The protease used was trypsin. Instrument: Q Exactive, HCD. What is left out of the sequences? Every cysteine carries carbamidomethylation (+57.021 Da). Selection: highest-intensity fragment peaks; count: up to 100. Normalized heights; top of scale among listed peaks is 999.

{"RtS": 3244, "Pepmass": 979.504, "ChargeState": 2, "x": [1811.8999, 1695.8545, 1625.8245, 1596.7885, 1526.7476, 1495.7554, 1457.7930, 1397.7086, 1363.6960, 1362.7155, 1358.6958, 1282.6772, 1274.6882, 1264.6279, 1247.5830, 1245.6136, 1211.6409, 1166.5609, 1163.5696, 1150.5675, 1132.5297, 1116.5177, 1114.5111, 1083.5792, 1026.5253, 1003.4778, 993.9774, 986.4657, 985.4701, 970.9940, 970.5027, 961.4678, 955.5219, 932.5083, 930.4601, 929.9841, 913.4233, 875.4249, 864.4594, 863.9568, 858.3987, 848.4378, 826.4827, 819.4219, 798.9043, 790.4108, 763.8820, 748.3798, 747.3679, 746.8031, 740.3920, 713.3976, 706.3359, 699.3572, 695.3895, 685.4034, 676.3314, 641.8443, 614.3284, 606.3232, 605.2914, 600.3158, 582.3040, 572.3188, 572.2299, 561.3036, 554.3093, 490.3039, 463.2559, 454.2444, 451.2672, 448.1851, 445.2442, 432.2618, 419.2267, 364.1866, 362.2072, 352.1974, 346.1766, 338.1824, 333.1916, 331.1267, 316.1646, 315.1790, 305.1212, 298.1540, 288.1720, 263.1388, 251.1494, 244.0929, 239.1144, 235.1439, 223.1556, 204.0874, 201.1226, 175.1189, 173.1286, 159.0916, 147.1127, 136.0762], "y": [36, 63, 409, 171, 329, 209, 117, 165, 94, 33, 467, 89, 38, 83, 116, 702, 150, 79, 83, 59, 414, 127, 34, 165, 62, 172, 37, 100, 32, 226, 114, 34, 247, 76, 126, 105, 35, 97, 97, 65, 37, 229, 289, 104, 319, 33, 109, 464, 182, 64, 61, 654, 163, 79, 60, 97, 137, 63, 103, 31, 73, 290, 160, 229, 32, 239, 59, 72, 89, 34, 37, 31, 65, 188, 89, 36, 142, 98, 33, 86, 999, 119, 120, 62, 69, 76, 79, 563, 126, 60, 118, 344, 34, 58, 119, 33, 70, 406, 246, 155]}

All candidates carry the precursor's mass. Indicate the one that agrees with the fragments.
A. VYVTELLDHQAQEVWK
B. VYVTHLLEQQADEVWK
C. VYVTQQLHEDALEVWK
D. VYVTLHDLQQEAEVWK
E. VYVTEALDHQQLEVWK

Choose B, VYVTHLLEQQADEVWK. Looking at matched b and y ions, we get 20 for A, 35 for B, 20 for C, 22 for D and 20 for E.

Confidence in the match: 0.99
Assigned peaks: 147.11 = y(1), 333.19 = y(2), 432.26 = y(3), 561.30 = y(4), 676.33 = y(5), 747.37 = y(6), 875.42 = y(7), 1003.48 = y(8), 1132.53 = y(9), 1245.61 = y(10), 1358.70 = y(11), 1495.76 = y(12), 748.38 = y(12)++, 1596.79 = y(13), 798.90 = y(13)++, 1695.85 = y(14), 848.44 = y(14)++, 263.14 = b(2), 362.21 = b(3), 463.26 = b(4), 600.32 = b(5), 713.40 = b(6), 826.48 = b(7), 955.52 = b(8), 1083.58 = b(9), 1211.64 = b(10), 606.32 = b(10)++, 1282.68 = b(11), 641.84 = b(11)++, 1397.71 = b(12), 699.36 = b(12)++, 1526.75 = b(13), 763.88 = b(13)++, 1625.82 = b(14), 1811.90 = b(15), 315.18 = y(2)-H2O, 316.16 = y(2)-NH3, 858.40 = y(7)-NH3, 985.47 = y(8)-H2O, 986.47 = y(8)-NH3, 1114.51 = y(9)-H2O, 445.24 = b(4)-H2O, 582.30 = b(5)-H2O, 695.39 = b(6)-H2O, 235.14 = a(2), 572.32 = a(5), 685.40 = a(6), 970.50 = prec-H2O++, 970.99 = prec-NH3++, 173.13 = int. VT-CO, 201.12 = int. VT, 223.16 = int. HL-CO, 239.11 = int. TH, 251.15 = int. HL, 338.18 = int. VTH, 346.18 = int. YVT-H2O, 352.20 = int. THL, 364.19 = int. YVT, 451.27 = int. VTHL, 136.08 = imm(Y), 159.09 = imm(W)